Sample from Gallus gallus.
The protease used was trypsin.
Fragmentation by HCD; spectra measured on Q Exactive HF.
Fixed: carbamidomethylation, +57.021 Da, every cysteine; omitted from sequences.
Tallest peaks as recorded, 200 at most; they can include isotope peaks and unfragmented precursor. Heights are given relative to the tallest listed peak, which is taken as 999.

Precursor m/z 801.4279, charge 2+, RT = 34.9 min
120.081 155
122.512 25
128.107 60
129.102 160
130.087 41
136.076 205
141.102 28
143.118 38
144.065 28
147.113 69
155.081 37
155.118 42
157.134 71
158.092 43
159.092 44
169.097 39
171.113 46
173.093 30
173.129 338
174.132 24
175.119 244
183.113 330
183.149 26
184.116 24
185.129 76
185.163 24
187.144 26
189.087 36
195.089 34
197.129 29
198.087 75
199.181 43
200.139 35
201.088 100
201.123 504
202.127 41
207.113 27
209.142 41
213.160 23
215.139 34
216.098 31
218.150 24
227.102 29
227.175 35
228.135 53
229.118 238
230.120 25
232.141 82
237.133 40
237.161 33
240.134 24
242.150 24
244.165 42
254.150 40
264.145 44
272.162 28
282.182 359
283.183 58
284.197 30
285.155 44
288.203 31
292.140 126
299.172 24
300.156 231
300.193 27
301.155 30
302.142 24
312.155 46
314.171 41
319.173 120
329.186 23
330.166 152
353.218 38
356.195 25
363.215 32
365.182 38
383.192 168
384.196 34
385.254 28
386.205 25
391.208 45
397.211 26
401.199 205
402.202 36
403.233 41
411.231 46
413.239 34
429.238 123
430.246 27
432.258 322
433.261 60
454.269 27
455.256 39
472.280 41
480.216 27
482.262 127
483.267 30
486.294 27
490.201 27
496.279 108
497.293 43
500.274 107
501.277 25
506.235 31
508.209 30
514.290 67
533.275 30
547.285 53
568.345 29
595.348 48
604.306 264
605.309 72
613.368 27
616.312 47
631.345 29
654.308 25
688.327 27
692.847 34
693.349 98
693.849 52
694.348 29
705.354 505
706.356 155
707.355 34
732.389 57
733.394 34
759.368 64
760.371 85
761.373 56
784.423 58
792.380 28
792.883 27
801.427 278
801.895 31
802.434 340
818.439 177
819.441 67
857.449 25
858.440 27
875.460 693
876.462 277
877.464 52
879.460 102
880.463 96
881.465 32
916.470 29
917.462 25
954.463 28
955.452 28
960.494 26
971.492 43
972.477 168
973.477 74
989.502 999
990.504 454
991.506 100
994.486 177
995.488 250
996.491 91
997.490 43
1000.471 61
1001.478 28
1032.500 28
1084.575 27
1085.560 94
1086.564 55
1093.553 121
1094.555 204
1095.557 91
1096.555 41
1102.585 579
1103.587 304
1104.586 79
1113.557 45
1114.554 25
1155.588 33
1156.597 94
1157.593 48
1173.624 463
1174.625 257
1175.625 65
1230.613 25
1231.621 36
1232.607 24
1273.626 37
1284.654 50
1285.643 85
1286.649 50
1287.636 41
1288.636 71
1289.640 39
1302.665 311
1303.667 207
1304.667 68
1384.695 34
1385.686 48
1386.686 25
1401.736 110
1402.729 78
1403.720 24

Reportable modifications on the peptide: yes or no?
The answer is no.

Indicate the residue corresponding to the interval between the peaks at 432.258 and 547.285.
Gap 115.027: aspartate (D), residue mass 115.027.

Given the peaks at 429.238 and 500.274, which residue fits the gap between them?
For a gap of 71.036, the match is alanine (A), with residue mass 71.037.

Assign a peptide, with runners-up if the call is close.
VTVEALNGLTGDLSGR - 99%

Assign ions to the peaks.
143.118	internal GL-CO
157.134	internal AL-CO
158.092	y1-NH3
171.113	internal GL
173.093	internal EA-CO
173.129	a2
174.132	a2 13C
175.119	y1
183.113	b2-H2O
184.116	b2-H2O 13C
185.129	internal AL
187.144	internal LT-CO
197.129	internal LT-H2O
200.139	internal LN-CO
201.088	internal EA
201.123	b2
202.127	b2 13C
215.139	internal LT
228.135	internal LN
229.118	internal VE
230.120	internal VE 13C
232.141	y2
254.150	internal GLT-H2O
272.162	internal GLT
282.182	b3-H2O
283.183	b3-H2O 13C
285.155	internal LNG
299.172	internal ALN
300.156	internal VEA
300.193	b3
312.155	internal TVE-H2O
314.171	internal EAL
319.173	y3
330.166	internal TVE
356.195	internal ALNG
386.205	internal NGLT
413.239	internal VEAL
429.238	b4
432.258	y4
433.261	y4 13C
472.280	a5
482.262	b5-H2O
483.267	b5-H2O 13C
500.274	b5
501.277	b5 13C
547.285	y5
595.348	b6-H2O
604.306	y6
605.309	y6 13C
688.327	y7-NH3
705.354	y7
706.356	y7 13C
707.355	y7 13C2
784.423	b8
801.427	precursor²⁺
818.439	y8
819.441	y8 13C
857.449	y9-H2O
858.440	y9-NH3
875.460	y9
876.462	y9 13C
877.464	y9 13C2
971.492	y10-H2O
972.477	y10-NH3
973.477	y10-NH3 13C
989.502	y10
990.504	y10 13C
991.506	y10 13C2
1084.575	y11-H2O
1085.560	y11-NH3
1086.564	y11-NH3 13C
1102.585	y11
1103.587	y11 13C
1104.586	y11 13C2
1156.597	y12-NH3
1157.593	y12-NH3 13C
1173.624	y12
1174.625	y12 13C
1175.625	y12 13C2
1284.654	y13-H2O
1285.643	y13-NH3
1286.649	y13-NH3 13C
1302.665	y13
1303.667	y13 13C
1304.667	y13 13C2
1401.736	y14
1402.729	y14 13C

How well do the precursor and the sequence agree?
Theory gives m/z 801.4283; the error is then -0.5 ppm.